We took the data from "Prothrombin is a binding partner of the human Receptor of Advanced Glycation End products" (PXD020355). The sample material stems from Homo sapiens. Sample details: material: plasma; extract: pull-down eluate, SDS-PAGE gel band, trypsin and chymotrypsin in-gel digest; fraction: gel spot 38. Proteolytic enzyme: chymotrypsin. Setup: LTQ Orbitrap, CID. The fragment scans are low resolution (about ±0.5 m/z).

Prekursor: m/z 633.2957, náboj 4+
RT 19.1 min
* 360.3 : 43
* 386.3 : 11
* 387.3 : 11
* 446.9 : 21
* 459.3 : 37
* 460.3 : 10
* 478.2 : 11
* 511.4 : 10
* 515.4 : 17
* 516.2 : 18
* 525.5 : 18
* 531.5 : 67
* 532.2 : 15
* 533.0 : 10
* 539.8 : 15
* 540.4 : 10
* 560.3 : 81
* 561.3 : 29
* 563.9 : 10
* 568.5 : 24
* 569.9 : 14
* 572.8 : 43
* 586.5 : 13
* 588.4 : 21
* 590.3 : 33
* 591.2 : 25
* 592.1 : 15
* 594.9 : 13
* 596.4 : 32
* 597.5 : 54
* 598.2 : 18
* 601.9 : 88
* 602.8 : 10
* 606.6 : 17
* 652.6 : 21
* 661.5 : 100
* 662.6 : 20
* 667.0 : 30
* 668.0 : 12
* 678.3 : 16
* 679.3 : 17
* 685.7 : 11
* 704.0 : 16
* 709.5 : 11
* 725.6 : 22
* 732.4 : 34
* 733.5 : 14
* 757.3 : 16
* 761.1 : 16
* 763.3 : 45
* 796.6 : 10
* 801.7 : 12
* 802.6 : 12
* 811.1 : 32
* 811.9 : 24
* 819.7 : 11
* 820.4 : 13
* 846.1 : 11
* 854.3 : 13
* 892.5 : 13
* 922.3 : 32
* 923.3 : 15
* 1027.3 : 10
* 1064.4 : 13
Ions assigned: y3 (360.3), y4 (459.3), y5 (560.3), y7 (732.4), y8 (892.5), y8++ (446.9), y9++ (511.4), y11++ (590.3), y13++ (661.5), y14++ (725.6), y15++ (761.1), y16++ (796.6), y16+++ (531.5), y17++ (854.3), y19+++ (667.0), y21+++ (763.3), b5-H2O (678.3), b15-H2O++ (811.1), b9-NH3 or y20++ (1064.4), y4 M+1 (460.3), y5 M+1 (561.3), y7 M+1 (733.5)
Putative IDs:
1. QDC(+57.02)EYKDAAKAATGEC(+57.02)TATVGKR - confident
Chemical formula: C102H168N32O39S2; Error: -2.0 ppm; Intensity explained: 46%; Protein: Kininogen-1 (KNG1, P01042); Position in protein: 92-114; Precursor neutral mass: 2529.154 Da; Peptide ends: one end was not made by the enzyme; Order not shown by the fragments: Q1-D2, C3-E4, Y5-K6, T13-G14, T17-A18, G21-R23